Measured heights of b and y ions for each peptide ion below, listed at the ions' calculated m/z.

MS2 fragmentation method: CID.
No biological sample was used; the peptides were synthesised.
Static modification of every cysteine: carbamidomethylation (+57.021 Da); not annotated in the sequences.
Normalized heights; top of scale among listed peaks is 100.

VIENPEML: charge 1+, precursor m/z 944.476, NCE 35
342.20;1 [b3]
456.25;10 [b4]
489.24;69 [y4]
553.30;3 [b5]
603.28;23 [y5]
682.34;24 [b6]
732.32;12 [y6]
813.38;100 [b7]
845.41;1 [y7]

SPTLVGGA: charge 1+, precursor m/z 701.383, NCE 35
286.14;3 [b3]
303.17;3 [y4]
399.22;30 [b4]
416.25;6 [y5]
498.29;100 [b5]
517.30;7 [y6]
555.31;33 [b6]
612.34;17 [b7]
614.35;1 [y7]

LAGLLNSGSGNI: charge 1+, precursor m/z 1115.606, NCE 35
355.23;3 [b4]
447.22;3 [y5]
468.32;5 [b5]
534.25;12 [y6]
582.36;17 [b6]
648.29;52 [y7]
669.39;17 [b7]
726.41;14 [b8]
761.38;37 [y8]
813.45;14 [b9]
870.47;14 [b10]
874.46;8 [y9]
931.48;72 [y10]
984.51;100 [b11]
1002.52;14 [y11]

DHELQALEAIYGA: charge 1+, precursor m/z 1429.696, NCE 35
623.30;4 [y6]
694.32;9 [b6]
807.42;14 [y8]
936.44;23 [b8]
1007.48;58 [b9]
1120.56;100 [b10]
1283.63;66 [b11]
1314.67;2 [y12]
1340.65;19 [b12]

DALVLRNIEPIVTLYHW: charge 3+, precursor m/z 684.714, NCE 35
300.16;6 [b3]
342.16;3 [y2]
399.22;7 [b4]
505.22;22 [y3]
512.79;31 [b9^2]
514.78;100 [y8^2]
561.32;13 [b10^2]
579.30;3 [y9^2]
618.30;22 [y4]
667.40;13 [b12^2]
668.41;5 [b6]
717.92;14 [b13^2]
719.35;25 [y5]
770.92;5 [y12^2]
774.46;13 [b14^2]
782.45;4 [b7]
818.42;22 [y6]
827.46;13 [y13^2]
855.99;6 [b15^2]
876.99;18 [y14^2]
895.54;8 [b8]
924.52;56 [b16^2]
931.50;3 [y7]
933.54;6 [y15^2]
1024.58;45 [b9]
1028.56;37 [y8]
1157.60;4 [y9]
1234.72;1 [b11]

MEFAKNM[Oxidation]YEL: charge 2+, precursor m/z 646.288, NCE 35
261.14;34 [y2]
408.16;18 [b3]
424.21;4 [y3]
434.69;1 [b7^2]
479.20;16 [b4]
516.25;24 [y8^2]
580.77;100 [y9^2]
607.29;8 [b5]
685.29;9 [y5]
721.33;2 [b6]
813.38;21 [y6]
868.37;10 [b7]
884.42;23 [y7]
1031.49;69 [y8]
1160.53;9 [y9]

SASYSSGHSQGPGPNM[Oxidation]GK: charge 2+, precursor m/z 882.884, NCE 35
351.17;9 [y3]
562.27;14 [y5]
563.26;5 [y11^2]
619.29;9 [y6]
635.29;14 [y13^2]
678.80;27 [y14^2]
716.34;45 [y7]
760.33;32 [y15^2]
773.36;100 [y8]
777.32;50 [b8]
781.32;9 [b16^2]
803.85;41 [y16^2]
864.35;55 [b9]
901.42;5 [y9]
988.45;68 [y10]
992.41;73 [b10]
1049.43;55 [b11]
1125.51;23 [y11]
1182.53;27 [y12]
1203.50;27 [b13]
1269.56;18 [y13]
1356.60;18 [y14]
1414.60;9 [b15]
1561.63;9 [b16]

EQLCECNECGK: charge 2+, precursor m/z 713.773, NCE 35
204.13;2 [y2]
258.11;8 [b2]
364.16;41 [y3]
371.19;8 [b3]
493.21;24 [y4]
528.68;39 [y8^2]
531.22;2 [b4]
585.22;75 [y9^2]
607.25;40 [y5]
649.25;2 [y10^2]
660.27;7 [b5]
767.28;87 [y6]
820.30;3 [b6]
896.32;100 [y7]
934.34;3 [b7]
1056.35;90 [y8]
1063.38;6 [b8]
1169.44;42 [y9]
1223.41;5 [b9]
1280.43;3 [b10]

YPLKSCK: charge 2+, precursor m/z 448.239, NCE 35
147.11;8 [y1]
261.12;14 [b2]
307.14;2 [y2]
318.18;12 [y5^2]
366.71;100 [y6^2]
374.21;7 [b3]
375.19;5 [b6^2]
394.18;17 [y3]
502.30;6 [b4]
522.27;17 [y4]
589.33;1 [b5]
635.35;42 [y5]
732.41;22 [y6]
749.37;18 [b6]

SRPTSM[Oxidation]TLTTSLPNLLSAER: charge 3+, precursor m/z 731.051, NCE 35
304.16;1 [y2]
375.20;3 [y3]
445.72;4 [b8^2]
450.25;18 [y8^2]
462.23;14 [y4]
496.25;5 [b9^2]
506.79;3 [y9^2]
529.27;2 [b5]
546.77;5 [b10^2]
550.31;1 [y10^2]
575.31;7 [y5]
590.29;10 [b11^2]
600.83;4 [y11^2]
646.83;56 [b12^2]
651.36;5 [y12^2]
676.31;2 [b6]
688.40;7 [y6]
695.36;5 [b13^2]
707.90;2 [y13^2]
752.38;2 [b14^2]
758.42;1 [y14^2]
777.36;3 [b7]
802.44;2 [y7]
808.92;8 [b15^2]
831.94;2 [y15^2]
865.46;22 [b16^2]
875.46;3 [y16^2]
890.44;13 [b8]
899.49;100 [y8]
908.98;4 [b17^2]
925.98;4 [y17^2]
944.50;3 [b18^2]
974.51;7 [y18^2]
991.49;5 [b9]
1009.02;3 [b19^2]
1012.58;7 [y9]
1092.54;1 [b10]
1099.61;4 [y10]
1179.57;2 [b11]
1200.66;2 [y11]
1292.65;6 [b12]
1301.71;2 [y12]

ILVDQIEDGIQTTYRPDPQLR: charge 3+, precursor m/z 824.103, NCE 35
326.24;3 [b3]
441.27;5 [b4]
513.31;38 [y4]
522.78;3 [y8^2]
569.33;7 [b5]
573.31;5 [y9^2]
623.83;4 [y10^2]
682.41;9 [b6]
687.86;21 [y11^2]
725.39;4 [y6]
744.40;5 [y12^2]
772.91;34 [y13^2]
811.46;3 [b7]
830.43;7 [y14^2]
873.46;4 [b15^2]
894.95;100 [y15^2]
926.48;5 [b8]
951.49;56 [y16^2]
979.50;9 [b17^2]
983.50;2 [b9]
1015.52;25 [y17^2]
1073.03;85 [y18^2]
1096.59;4 [b10]
1122.57;91 [y19^2]
1148.59;3 [b20^2]
1179.11;4 [y20^2]
1224.65;2 [b11]

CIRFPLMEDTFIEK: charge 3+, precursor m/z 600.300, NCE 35
215.62;3 [b3^2]
274.12;4 [b2]
276.16;9 [y2]
289.15;4 [b4^2]
337.68;53 [b5^2]
376.69;2 [y6^2]
389.24;11 [y3]
394.22;61 [b6^2]
430.22;7 [b3]
441.22;9 [y7^2]
459.74;50 [b7^2]
506.74;85 [y8^2]
524.26;61 [b8^2]
536.31;21 [y4]
563.28;5 [y9^2]
577.29;34 [b4]
581.77;38 [b9^2]
611.80;5 [y10^2]
632.30;16 [b10^2]
637.36;23 [y5]
674.34;5 [b5]
685.34;11 [y11^2]
705.83;7 [b11^2]
752.38;55 [y6]
762.37;17 [b12^2]
763.39;39 [y12^2]
787.43;94 [b6]
819.93;4 [y13^2]
826.89;23 [b13^2]
881.43;100 [y7]
918.47;21 [b7]
1012.47;57 [y8]
1047.51;1 [b8]
1125.55;2 [y9]